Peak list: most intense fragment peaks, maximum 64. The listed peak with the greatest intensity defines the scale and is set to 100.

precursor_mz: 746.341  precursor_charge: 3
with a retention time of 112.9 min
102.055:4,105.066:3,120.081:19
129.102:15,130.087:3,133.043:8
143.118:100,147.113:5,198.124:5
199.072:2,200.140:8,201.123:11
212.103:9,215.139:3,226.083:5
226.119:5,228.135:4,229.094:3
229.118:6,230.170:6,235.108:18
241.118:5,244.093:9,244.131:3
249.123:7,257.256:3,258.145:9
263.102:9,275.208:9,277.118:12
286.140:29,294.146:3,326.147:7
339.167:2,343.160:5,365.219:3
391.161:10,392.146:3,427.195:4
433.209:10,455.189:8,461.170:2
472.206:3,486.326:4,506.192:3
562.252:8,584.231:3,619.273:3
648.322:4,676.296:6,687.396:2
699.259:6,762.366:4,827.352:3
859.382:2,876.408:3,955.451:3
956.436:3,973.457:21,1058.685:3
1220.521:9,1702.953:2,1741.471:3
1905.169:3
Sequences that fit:
1) (+57.02)-IDFENIDISC(+57.02)PNNEEDKK, 0.70
2) ID(+57.02)FENIDISC(+57.02)PNNEEDKK, 0.05
3) none of these, 0.25
Too few site-determining ions to place the modification firmly.
Fragment ions (best match): y1 at 147.113, y2 at 275.208, y5 at 648.322, y6 at 762.366, y7 at 876.408, y8 at 973.457, y10 at 1220.521, b2 at 286.140, b3 at 433.209, b4 at 562.252, b5 at 676.296, y1-H2O at 129.102, y1-NH3 at 130.087, y7-NH3 at 859.382, y8-H2O at 955.451, y8-NH3 at 956.436, a1 at 143.118, a2 at 258.145, internal NI-CO at 200.140, internal IS at 201.123, internal PN at 212.103, internal EN-H2O at 226.083, internal NI at 228.135, internal NN at 229.094, internal ID at 229.118, internal DF-CO at 235.108, internal EN at 244.093, internal DK at 244.131, internal FE-CO at 249.123, internal DF at 263.102, internal FE at 277.118, internal PNN at 326.147, internal NID at 343.160, internal FEN at 391.161, internal DFE at 392.146, internal PNNE at 455.189, internal ENID at 472.206, internal DFEN at 506.192, internal PNNEE at 584.231, internal PNNEED at 699.259, immonium E at 102.055, immonium F at 120.081, immonium C(cam) at 133.043

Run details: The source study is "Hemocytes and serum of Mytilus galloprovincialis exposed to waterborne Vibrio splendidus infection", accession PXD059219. Organism(s): Mytilus galloprovincialis. Sample details: run type: fraction series; material: hemocytes; tmt mix: 5 control and 5 Vibrio splendidus infected pools; fraction: high pH fraction 1. The proteins were cleaved with trypsin. Tandem mass spectra were obtained on LTQ Orbitrap Elite.